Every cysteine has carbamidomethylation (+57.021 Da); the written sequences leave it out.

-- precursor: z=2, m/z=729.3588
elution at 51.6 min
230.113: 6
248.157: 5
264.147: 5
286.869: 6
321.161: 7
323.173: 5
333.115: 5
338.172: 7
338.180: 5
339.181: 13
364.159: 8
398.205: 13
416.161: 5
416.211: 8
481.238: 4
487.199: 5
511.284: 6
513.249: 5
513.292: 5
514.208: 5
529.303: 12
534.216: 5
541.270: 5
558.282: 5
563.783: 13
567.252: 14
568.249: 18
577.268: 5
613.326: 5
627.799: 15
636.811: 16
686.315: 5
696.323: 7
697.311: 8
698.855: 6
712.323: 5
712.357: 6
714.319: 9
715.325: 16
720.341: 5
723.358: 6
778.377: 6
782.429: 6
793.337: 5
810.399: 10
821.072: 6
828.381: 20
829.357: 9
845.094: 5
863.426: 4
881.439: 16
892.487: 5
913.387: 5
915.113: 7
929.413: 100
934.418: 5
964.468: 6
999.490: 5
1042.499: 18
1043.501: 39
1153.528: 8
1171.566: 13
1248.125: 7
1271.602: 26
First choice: SVTQITNFNDYR (high, 99%)
Modifications: none
Theoretical neutral mass: 1456.6947 Da
Mass error: +5.8 ppm
Matched intensity: 41%
Order taken from the database: S1-V2, T3-Q4, T6-N7, N9-D10, Y11-R12
Marked peaks:
230.113: 6 = int. TQ
248.157: 5 = ?
264.147: 5 = ?
286.869: 6 = ?
321.161: 7 = y2-NH3
323.173: 5 = ?
333.115: 5 = ?
338.172: 7 = ?
338.180: 5 = y2
339.181: 13 = ?
364.159: 8 = ?
398.205: 13 = b4-H2O
416.161: 5 = ?
416.211: 8 = b4
481.238: 4 = ?
487.199: 5 = ?
511.284: 6 = b5-H2O
513.249: 5 = ?
513.292: 5 = ?
514.208: 5 = ?
529.303: 12 = b5
534.216: 5 = ?
541.270: 5 = ?
558.282: 5 = ?
563.783: 13 = ?
567.252: 14 = y4
568.249: 18 = ?
577.268: 5 = y9-NH3++
613.326: 5 = b6-NH3
627.799: 15 = y10-NH3++
636.811: 16 = ?
686.315: 5 = ?
696.323: 7 = ?
697.311: 8 = ?
698.855: 6 = ?
712.323: 5 = ?
712.357: 6 = ?
714.319: 9 = y5
715.325: 16 = ?
720.341: 5 = precursor-H2O++
723.358: 6 = ?
778.377: 6 = ?
782.429: 6 = ?
793.337: 5 = ?
810.399: 10 = ?
821.072: 6 = ?
828.381: 20 = ?
829.357: 9 = ?
845.094: 5 = ?
863.426: 4 = ?
881.439: 16 = ?
892.487: 5 = ?
913.387: 5 = ?
915.113: 7 = ?
929.413: 100 = y7
934.418: 5 = ?
964.468: 6 = ?
999.490: 5 = ?
1042.499: 18 = y8
1043.501: 39 = ?
1153.528: 8 = y9-NH3
1171.566: 13 = ?
1248.125: 7 = ?
1271.602: 26 = y10

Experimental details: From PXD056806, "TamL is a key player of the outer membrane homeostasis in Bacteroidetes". The sample was obtained from Flavobacterium johnsoniae. Digestion enzyme: trypsin. Instrument used: timsTOF Pro.